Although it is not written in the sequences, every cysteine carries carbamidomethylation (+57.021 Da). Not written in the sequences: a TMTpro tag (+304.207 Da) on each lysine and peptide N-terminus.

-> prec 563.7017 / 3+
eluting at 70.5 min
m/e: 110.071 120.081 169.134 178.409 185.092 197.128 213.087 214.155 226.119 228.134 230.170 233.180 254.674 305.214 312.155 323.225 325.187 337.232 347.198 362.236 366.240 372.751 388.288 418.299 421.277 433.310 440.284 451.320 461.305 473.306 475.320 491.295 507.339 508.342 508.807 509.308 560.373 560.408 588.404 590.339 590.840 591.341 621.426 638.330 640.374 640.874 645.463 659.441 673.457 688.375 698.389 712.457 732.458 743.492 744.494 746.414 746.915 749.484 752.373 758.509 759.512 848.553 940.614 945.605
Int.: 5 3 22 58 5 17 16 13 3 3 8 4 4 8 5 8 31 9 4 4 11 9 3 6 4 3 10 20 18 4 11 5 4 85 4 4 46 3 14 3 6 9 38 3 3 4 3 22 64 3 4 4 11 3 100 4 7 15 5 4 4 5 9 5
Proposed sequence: GVVLAPVQLGK (high, 99%)
Modified residues: only the fixed ones
Formula: C66[13C]14H139N15[15N]4O19
Calculated mass: 1688.0846 Da
Error: -0.8 ppm
Matched intensity: 62%
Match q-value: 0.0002
Protein: Cytoplasmic dynein 1 heavy chain 1 (DYNC1H1, Q14204)
Location: 2647-2657
Precursor neutral mass: 1688.083 Da
Peptide ends: one end was not made by the enzyme
Assignments: 169.134 internal-PV-28 | 197.128 internal-PV | 228.134 internal-VQ | 254.674 y2(2+) | 305.214 cleaved tag | 325.187 internal-PVQ | 362.236 b1 | 433.310 a2 | 451.320 y1 | 461.305 b2 | 473.306 y6(2+) | 508.342 y2 | 560.373 b3 | 621.426 y3 | 645.463 a4 | 673.457 b4 | 732.458 y4-17 | 744.494 b5 | 749.484 y4 | 848.553 y5 | 940.614 b7 | 945.605 y6

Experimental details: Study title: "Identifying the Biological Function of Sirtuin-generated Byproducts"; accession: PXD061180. The analysed material came from Homo sapiens. Experimental condition: strain: HCT116; material: cell lysate; extract: soluble fraction after 48-58 °C heat gradient; multiplexed treatments: water control, O-acetyl-ADP-ribose, ADP-ribose, nicotinamide, NAD, AMP (1 mM each). The enzyme used for digestion was trypsin. Fragment spectra were generated by HCD and measured on Orbitrap Fusion Lumos.